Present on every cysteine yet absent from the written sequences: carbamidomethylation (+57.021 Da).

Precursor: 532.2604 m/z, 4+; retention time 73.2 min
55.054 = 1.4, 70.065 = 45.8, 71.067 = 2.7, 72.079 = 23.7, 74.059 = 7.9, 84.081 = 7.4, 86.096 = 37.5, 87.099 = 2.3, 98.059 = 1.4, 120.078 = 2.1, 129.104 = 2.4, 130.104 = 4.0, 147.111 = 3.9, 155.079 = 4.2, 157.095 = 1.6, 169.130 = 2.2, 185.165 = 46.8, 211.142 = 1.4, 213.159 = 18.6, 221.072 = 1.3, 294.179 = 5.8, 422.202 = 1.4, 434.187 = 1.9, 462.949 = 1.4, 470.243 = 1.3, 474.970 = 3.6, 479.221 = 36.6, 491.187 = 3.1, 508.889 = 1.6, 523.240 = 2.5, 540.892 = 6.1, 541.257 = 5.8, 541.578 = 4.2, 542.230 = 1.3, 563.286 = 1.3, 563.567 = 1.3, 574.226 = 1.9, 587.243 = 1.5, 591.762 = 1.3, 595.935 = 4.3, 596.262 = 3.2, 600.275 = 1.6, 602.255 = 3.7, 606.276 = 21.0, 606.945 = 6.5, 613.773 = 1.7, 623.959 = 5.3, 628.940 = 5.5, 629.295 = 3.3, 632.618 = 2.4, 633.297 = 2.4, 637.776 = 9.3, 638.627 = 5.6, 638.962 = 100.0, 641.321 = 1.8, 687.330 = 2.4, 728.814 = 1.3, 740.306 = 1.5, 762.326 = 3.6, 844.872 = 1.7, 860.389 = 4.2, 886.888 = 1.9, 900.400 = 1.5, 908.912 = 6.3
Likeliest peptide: none found

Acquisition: Sample organism: Haloferax mediterranei ATCC 33500. The study characterises the membrane proteome of the haloarchaeon Haloferax mediterranei grown anaerobically with nitrate (denitrifying conditions). Membranes were solubilised with Triton X-100 into micelles, which were enriched for denitrification enzymes by two anion-exchange chromatography steps, and the crude extract and eluates were analysed by LC-MS/MS. Sample details: strain: R-4 (ATCC 33500); material: membrane fraction (detergent micelles); genotype: wild type; treatment: anaerobic with 50 mM nitrate (denitrifying); time: 6 days anaerobic incubation; medium: 20% salt water with 0.5% yeast extract; extract: Triton X-100 solubilised membrane proteins; method: reversed-phase peptide LC, positive ESI QTOF, Auto MS/MS. Protease for the digest: trypsin. MS/MS fragmentation: CID.